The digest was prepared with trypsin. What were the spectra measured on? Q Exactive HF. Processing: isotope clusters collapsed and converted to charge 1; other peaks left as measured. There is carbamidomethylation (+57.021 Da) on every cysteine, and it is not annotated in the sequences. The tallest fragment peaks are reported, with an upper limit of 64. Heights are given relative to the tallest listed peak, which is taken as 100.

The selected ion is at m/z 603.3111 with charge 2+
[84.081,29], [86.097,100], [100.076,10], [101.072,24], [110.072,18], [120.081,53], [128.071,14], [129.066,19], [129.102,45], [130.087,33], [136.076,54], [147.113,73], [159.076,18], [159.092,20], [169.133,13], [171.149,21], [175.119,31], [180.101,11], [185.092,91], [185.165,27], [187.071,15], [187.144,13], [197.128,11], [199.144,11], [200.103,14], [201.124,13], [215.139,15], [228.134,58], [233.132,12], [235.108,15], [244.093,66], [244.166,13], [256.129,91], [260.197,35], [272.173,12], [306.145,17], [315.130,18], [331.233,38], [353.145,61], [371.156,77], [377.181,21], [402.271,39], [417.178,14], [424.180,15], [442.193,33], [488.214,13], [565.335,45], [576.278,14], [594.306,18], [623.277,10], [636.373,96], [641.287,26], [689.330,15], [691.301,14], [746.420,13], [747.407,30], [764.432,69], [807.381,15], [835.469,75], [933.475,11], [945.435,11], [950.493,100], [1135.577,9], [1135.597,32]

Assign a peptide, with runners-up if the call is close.
(fo)-VGADAQAYAAIK (90%)

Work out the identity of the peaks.
y1 (147.113), y2 (260.197), y3 (331.233), y4 (402.271), y5 (565.335), y6 (636.373), y7 (764.432), y8 (835.469), y9 (950.493), b1 (128.071), b2 (185.092), b3 (256.129), b4 (371.156), b5 (442.193), b7 (641.287), y1-H2O (129.102), y1-NH3 (130.087), y7-NH3 (747.407), y9-NH3 (933.475), b4-H2O (353.145), b5-H2O (424.180), b7-H2O (623.277), a1 (100.076), a3 (228.134), parent-H2O++ (594.306), internal GA (129.066), internal AD-CO (159.076), internal AD (187.071), internal AQ (200.103), internal AY (235.108), internal GAD (244.093), internal AYA (306.145), internal DAQ (315.130), internal AYAA (377.181), immonium K-NH3 (84.081), immonium L/I (86.097), immonium Q (101.072), immonium Y (136.076)

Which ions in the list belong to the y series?
y1, y2, y3, y4, y5, y6, y7, y8 and y9.

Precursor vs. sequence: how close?
m/z calculated: 603.3117. Resulting error: -1.0 ppm.